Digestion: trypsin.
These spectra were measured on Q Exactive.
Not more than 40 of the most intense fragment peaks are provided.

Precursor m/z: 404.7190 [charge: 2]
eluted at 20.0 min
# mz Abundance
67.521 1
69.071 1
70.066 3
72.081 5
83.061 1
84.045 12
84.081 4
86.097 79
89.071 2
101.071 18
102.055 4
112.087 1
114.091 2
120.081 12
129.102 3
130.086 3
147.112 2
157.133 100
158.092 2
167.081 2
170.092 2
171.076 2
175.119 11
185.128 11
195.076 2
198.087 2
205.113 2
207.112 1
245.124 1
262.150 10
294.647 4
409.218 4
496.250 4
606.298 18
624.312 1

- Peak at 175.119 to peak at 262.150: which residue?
  It works out to 87.031, which fits serine (S) (residue mass 87.032).

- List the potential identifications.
  - AIQSFSR | 0.99

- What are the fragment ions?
  y1: 175.119
y2: 262.150
y3: 409.218
y4: 496.250
y5: 624.312
b2: 185.128
y1-NH3: 158.092
y2-NH3: 245.124
y5-H2O: 606.298
a2: 157.133
immonium Q-NH3: 84.045
immonium L/I: 86.097
immonium Q: 101.071
immonium R-NH3: 112.087
immonium F: 120.081

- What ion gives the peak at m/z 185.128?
  m/z 185.128 is due to b2, that is, the first 2 residues (AI), charge 1+.

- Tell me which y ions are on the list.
  y1, y2, y3, y4 and y5.